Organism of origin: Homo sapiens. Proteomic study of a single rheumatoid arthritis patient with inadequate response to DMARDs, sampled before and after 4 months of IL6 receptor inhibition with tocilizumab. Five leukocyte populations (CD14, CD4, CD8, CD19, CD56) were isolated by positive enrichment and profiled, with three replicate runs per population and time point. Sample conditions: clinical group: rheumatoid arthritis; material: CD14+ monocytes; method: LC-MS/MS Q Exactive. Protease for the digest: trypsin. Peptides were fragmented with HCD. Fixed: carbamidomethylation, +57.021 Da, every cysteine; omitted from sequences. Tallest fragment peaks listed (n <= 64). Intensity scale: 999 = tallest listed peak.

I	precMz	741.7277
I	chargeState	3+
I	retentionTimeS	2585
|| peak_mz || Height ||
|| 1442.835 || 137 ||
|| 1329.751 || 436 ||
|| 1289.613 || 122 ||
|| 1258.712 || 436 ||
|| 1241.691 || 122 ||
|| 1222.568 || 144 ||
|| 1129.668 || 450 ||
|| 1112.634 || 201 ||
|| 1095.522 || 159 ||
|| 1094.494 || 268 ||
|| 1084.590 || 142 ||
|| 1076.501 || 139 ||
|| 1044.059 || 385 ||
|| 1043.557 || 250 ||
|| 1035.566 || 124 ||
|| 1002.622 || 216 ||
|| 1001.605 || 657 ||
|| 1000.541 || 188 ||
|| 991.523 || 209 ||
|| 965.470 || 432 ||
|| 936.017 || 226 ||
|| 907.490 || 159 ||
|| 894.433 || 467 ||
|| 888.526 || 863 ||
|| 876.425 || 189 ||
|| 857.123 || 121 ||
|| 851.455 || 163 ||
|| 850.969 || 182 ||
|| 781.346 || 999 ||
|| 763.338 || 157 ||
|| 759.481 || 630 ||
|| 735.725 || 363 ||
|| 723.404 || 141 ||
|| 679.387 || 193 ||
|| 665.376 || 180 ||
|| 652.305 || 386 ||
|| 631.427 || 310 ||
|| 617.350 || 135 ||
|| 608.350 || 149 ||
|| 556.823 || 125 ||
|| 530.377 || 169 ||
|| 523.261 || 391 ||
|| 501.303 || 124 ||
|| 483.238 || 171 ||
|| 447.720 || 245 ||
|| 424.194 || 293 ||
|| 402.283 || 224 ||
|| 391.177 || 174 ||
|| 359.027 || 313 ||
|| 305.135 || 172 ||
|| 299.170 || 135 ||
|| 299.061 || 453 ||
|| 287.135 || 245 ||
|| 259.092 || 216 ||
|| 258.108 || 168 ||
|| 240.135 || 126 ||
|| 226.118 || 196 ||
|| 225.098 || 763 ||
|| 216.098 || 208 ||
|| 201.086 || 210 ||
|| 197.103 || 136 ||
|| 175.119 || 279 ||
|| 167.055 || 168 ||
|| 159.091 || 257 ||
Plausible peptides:
1. HSQAVEELAEQLEQTKRVK [high, 99%]
Modified residues: none | Chemical formula: C94H159N29O33 | Bonds covered: 16 of 18 | Protein: Myosin-9 (MYH9, P35579) | Location: 1194-1212 | Taxon: Homo sapiens | Precursor neutral mass: 2222.161 Da | Order not fixed by the main ion series: R17-K19
Peak labels: 197.103: a2, 201.086: internal AE, 216.098: internal SQ, 225.098: b2, 258.108: internal EQ, 259.092: internal EE, 287.135: internal SQA, 299.170: internal QAV, 391.177: b7 2+, 402.283: y3, 424.194: b4, 447.720: b8 2+, 483.238: b9 2+, 501.303: y8 2+, 523.261: b5, 530.377: y4, 556.823: y9-NH3 2+, 631.427: y5, 652.305: b6, 665.376: y11 2+, 735.725: precursor-H2O 3+, 759.481: y6, 763.338: b7-H2O, 781.346: b7, 850.969: y14 2+, 876.425: b8-H2O, 888.526: y7, 894.433: b8, 936.017: y16 2+, 965.470: b9, 991.523: y17-NH3 2+, 1001.605: y8, 1043.557: y18 2+, 1044.059: y18 2+ 13C, 1076.501: b10-H2O, 1112.634: y9-NH3, 1129.668: y9, 1222.568: b11, 1241.691: y10-NH3, 1258.712: y10, 1329.751: y11, 1442.835: y12